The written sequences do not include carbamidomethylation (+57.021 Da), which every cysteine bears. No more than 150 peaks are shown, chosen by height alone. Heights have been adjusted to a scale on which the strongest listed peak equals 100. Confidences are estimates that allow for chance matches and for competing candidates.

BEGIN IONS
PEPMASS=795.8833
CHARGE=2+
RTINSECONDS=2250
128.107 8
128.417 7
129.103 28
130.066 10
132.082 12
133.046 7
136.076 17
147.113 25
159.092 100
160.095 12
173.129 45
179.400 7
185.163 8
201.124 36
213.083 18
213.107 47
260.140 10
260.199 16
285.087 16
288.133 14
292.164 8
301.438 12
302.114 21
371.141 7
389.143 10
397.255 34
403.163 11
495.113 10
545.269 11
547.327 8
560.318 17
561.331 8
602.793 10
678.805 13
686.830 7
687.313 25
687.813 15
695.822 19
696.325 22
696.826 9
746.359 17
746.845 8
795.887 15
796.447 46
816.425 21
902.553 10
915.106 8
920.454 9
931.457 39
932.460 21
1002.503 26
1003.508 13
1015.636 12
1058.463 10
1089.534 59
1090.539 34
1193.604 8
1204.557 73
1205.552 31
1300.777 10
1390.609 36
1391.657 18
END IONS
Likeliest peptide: VTWDSADQQYHIK
Estimated probability: 99%
PTMs: none | Calculated monoisotopic mass: 1589.7474 Da | Intensity explained: 64% | Bonds covered: 9 of 12 | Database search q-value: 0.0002 | Taxon: Danio rerio | Precursor neutral mass: 1589.752 Da | Stretches of unproven order: V1-T2, D7-Q9
Annotated peaks: [(129.10, "y(1)-H2O"), (136.08, "immonium Y"), (147.11, "y(1)"), (159.09, "immonium W"), (160.10, "immonium W iso1"), (173.13, "a(2)"), (201.12, "b(2)"), (260.14, "internal TW-CO"), (260.20, "y(2)"), (288.13, "internal TW"), (302.11, "internal WD"), (389.14, "internal WDS"), (397.26, "y(3)"), (403.16, "internal TWD"), (545.27, "y(9)++"), (560.32, "y(4)"), (687.31, "y(11)-NH3++"), (687.81, "y(11)-NH3++ iso1"), (695.82, "y(11)++"), (696.33, "y(11)++ iso1"), (696.83, "y(11)++ iso2"), (931.46, "y(7)"), (932.46, "y(7) iso1"), (1002.50, "y(8)"), (1003.51, "y(8) iso1"), (1089.53, "y(9)"), (1090.54, "y(9) iso1"), (1204.56, "y(10)"), (1205.55, "y(10) iso1")]

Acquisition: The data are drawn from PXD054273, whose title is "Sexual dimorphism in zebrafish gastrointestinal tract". This sample is of Danio rerio origin. Proteolytic enzyme: trypsin. MS2 spectra: HCD, acquired on Q Exactive HF.